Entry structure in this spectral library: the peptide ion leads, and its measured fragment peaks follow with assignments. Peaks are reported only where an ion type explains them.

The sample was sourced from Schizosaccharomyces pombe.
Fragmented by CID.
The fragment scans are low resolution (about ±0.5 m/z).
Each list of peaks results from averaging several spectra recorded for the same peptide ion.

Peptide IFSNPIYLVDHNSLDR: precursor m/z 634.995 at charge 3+
* (233.20, 37) a2
* (261.20, 49) b2
* (604.20, 22) y5
* (721.60, 137) y12++
* (822.10, 1000) y14++
* (895.60, 145) y15++
Est. probability: 0.99

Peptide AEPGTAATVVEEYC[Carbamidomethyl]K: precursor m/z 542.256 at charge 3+
* (201.10, 86) b2
* (307.20, 22) y2
* (390.90, 114) b9-H2O++
* (414.20, 91) y6++
* (470.20, 91) y3
* (599.20, 101) y4
* (600.20, 26) y4 iso1
* (712.90, 1000) y13++
* (728.30, 177) y5
* (729.40, 49) y5 iso1
* (739.70, 127) b14++
* (798.30, 75) b9
* (799.40, 31) b9 iso1
* (827.20, 217) y6
* (828.30, 59) y6 iso1
Est. probability: 0.99